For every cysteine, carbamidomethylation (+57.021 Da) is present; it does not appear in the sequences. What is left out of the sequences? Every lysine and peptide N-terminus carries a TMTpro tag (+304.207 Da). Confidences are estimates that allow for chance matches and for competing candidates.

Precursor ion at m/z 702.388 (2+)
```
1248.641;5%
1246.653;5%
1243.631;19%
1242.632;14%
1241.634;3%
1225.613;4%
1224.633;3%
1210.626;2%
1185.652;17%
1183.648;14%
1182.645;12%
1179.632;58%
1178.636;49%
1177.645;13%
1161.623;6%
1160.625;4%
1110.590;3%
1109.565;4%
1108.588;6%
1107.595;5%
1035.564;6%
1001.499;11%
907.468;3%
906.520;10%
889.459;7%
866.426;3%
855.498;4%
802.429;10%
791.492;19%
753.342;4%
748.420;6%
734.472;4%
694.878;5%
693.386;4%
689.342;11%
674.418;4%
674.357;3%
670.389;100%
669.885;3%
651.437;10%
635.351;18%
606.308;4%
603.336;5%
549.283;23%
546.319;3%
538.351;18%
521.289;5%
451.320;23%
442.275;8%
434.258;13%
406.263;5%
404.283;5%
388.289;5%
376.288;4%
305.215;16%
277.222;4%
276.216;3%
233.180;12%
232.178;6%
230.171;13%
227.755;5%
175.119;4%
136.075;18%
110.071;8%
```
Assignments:
y1 +K	451.32
y2 +S	538.35
y3 +L	651.44
y5 +GM(ox)	855.50
b1 +E	434.26
b2 +D	549.28
b3 +G	606.31
b4 +M(ox)	753.34
b5 +L	866.43
y4-CH4SO	734.47
y5-CH4SO	791.49
y6-CH4SO	906.52
b4-CH4SO	689.34
b5-CH4SO	802.43
b6-CH4SO	889.46
a1	406.26
a2	521.29
p-CH4SO++	670.39
p-H2O++	693.39
tag ion	305.22
Putative peptide: EDGM(ox)LSK 0.99
Matched intensity: 42%
Bonds covered: 6 of 6
Protein: Complement C3 (C3, Q2UVX4)
Position in protein: 1496-1502
Taxon: Bos taurus

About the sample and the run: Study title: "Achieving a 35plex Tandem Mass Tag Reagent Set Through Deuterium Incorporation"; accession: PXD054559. Sample: Homo sapiens. The sample: material: cells. Cleaved with trypsin. The method of fragmentation was HCD.